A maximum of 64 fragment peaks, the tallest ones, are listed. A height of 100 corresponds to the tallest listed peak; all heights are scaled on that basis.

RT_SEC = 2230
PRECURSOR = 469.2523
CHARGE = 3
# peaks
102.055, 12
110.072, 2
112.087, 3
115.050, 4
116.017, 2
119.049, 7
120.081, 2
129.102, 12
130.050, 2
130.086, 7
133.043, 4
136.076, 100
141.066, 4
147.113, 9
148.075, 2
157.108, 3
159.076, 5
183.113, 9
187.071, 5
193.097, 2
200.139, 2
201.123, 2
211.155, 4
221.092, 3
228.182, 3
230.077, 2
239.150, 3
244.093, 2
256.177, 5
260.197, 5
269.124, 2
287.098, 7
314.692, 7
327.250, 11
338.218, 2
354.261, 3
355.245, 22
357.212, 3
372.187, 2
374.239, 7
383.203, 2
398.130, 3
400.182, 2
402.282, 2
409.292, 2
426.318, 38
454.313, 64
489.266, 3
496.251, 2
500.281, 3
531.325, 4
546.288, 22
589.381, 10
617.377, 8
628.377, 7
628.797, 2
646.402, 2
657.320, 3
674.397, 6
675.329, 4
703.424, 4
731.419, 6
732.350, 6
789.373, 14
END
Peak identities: 102.06 immonium E, 112.09 immonium R-NH3, 115.05 int(GG), 120.08 b2-NH3^2, 129.10 y1-H2O, 130.09 y1-NH3, 136.08 immonium Y, 147.11 y1, 159.08 int(GE-CO), 187.07 int(GE), 193.10 int(YG-CO), 221.09 int(YG), 228.18 a2, 230.08 int(DN), 239.15 b2-NH3, 244.09 int(GGE), 256.18 b2, 260.20 y2, 287.10 int(GDN), 327.25 a3, 338.22 b3-NH3, 355.25 b3, 357.21 y3-NH3, 374.24 y3, 400.18 int(GDNL), 426.32 a4, 454.31 b4, 489.27 y4, 546.29 y5, 589.38 a5, 617.38 b5, 646.40 a6, 657.32 y6-H2O, 674.40 b6, 675.33 y6, 703.42 a7, 731.42 b7, 732.35 y7, 789.37 y8
Possible sequences:
#1 RVVVYGGEGDNLK - 99%
Elemental formula: C61H100N18O20 | Precursor neutral mass: 1404.735 Da | Residues the ladder does not order: R1-V2

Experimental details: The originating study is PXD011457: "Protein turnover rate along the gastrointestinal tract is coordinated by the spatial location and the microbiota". The sample was obtained from Mus musculus. The peptides result from digestion with trypsin. Fragmentation = HCD.